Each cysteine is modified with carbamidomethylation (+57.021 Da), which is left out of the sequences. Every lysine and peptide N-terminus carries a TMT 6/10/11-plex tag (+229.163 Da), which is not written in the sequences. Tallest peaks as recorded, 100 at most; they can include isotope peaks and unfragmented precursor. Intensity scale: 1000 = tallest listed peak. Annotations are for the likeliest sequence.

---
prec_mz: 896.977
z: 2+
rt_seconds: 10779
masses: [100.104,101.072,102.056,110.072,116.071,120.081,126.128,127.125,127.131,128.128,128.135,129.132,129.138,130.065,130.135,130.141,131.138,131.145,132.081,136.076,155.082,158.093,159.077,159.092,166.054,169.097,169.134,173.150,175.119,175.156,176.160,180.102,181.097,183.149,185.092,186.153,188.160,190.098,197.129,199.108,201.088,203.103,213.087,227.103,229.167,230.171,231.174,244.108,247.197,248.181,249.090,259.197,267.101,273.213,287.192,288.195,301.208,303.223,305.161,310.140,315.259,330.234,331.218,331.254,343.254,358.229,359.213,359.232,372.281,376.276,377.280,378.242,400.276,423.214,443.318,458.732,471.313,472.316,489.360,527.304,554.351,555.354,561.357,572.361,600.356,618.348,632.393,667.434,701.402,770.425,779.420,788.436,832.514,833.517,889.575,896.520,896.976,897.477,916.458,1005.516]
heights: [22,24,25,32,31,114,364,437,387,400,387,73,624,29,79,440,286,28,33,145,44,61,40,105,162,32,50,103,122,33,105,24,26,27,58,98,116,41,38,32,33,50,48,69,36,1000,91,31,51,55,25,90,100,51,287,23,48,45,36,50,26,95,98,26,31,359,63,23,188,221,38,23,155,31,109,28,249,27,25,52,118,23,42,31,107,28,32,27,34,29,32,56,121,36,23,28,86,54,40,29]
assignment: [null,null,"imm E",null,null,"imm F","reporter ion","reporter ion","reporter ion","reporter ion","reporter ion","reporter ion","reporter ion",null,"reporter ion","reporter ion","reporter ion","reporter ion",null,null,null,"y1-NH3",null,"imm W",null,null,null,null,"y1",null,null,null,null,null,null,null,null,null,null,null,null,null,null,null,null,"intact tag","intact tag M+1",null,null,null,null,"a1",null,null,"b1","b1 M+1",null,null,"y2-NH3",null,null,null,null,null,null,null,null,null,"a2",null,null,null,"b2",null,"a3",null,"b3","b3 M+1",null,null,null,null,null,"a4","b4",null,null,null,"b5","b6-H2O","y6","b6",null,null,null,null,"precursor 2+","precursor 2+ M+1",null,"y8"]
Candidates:
1) GIAETSPETIGWFR	99%
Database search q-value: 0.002; Organism: Emiliania huxleyi; Neutral mass: 1791.939 Da; Residues whose order the peaks leave open: P7-E8, T9-F13

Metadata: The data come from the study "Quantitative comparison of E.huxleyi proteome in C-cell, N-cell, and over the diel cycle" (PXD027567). The sample was obtained from Emiliania huxleyi. Peptides were produced with trypsin as the protease. Precursors were fragmented using HCD; instrument: Q Exactive HF.